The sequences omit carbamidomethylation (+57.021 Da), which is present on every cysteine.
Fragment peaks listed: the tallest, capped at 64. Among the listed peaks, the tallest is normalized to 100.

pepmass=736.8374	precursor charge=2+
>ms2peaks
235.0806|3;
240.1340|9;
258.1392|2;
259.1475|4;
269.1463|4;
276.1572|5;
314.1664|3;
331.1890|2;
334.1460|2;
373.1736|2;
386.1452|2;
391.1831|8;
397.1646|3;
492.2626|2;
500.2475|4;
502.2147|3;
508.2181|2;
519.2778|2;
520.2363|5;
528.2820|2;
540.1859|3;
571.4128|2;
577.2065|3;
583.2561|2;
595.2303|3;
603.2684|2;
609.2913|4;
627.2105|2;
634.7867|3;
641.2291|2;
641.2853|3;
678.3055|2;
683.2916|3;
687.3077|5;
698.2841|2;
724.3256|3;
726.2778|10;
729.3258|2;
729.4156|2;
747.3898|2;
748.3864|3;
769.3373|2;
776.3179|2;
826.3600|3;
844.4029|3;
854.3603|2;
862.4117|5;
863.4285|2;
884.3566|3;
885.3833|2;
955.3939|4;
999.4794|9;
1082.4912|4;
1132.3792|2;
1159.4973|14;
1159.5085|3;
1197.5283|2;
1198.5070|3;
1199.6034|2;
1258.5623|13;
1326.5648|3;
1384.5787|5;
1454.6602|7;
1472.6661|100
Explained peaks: 276.1572 y2, 391.1831 y3, 519.2778 y4, 747.3898 y6, 862.4117 y7, 999.4794 y8, 500.2475 y8 2+, 1159.5085 y9, 1258.5623 y10, 687.3077 y11 2+, 314.1664 b3, 726.2778 b6, 1082.4912 b9, 1197.5283 b10, 1326.5648 b11, 373.1736 y3-H2O, 844.4029 y7-H2O, 678.3055 y11-H2O 2+, 1472.6661 precursor, 397.1646 internal-VCH, 502.2147 internal-EKDE
First choice: VDVCHDVEKDEK
Probability correct: 0.99
PTMs: only the fixed ones; Calculated mass: 1471.6613 Da; Explained intensity: 59%; Bond coverage: 10 of 11; Protein's organism: Mus musculus; Peptide ends: one end was not made by the enzyme; Order not shown by the fragments: V7-E8

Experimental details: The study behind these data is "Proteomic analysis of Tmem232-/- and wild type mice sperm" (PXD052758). Source species: Mus musculus. Recorded for this sample: material: sperm from caudal epididymis; time: 8 weeks old; multiplexed genotypes: Tmem232 knockout and wild type. The proteins were cleaved with trypsin. MS instrument: timsTOF Pro. The peak lists were processed by MaxQuant, which moves fragments of known charge to their 1+ m/z.